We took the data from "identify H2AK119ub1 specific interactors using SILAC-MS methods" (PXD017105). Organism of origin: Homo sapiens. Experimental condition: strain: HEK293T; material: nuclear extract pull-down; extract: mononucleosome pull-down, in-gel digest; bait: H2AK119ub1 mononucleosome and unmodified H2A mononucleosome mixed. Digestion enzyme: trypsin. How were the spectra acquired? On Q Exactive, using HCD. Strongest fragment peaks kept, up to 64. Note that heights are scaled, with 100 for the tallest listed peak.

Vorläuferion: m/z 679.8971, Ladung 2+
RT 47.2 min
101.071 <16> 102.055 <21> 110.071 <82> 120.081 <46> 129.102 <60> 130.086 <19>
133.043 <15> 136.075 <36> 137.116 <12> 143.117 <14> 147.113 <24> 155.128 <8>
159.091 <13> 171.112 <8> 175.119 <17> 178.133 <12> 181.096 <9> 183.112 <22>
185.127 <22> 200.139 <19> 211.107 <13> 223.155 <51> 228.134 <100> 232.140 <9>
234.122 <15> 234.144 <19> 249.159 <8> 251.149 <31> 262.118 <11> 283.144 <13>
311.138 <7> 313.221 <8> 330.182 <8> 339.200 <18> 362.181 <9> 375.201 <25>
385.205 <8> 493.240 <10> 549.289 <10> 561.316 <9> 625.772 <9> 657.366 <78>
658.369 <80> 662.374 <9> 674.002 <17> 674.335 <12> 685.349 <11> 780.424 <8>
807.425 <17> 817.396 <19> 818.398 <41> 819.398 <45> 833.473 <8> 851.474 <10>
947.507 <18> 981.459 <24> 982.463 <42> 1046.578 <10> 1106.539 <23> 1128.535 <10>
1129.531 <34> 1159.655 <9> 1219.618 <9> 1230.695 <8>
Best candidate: KALVD[Carbamidomethyl]ILSEVSK (prob. 0.40)
Assigned peaks: 147.11 y1 | 234.14 y2 | 549.29 y5 | 662.37 y6 | 947.51 y8 | 1046.58 y9 | 1159.66 y10 | 1230.70 y11 | 200.14 b2 | 313.22 b3 | 129.10 y1-H2O | 130.09 y1-NH3 | 183.11 b2-NH3 | 102.06 immonium E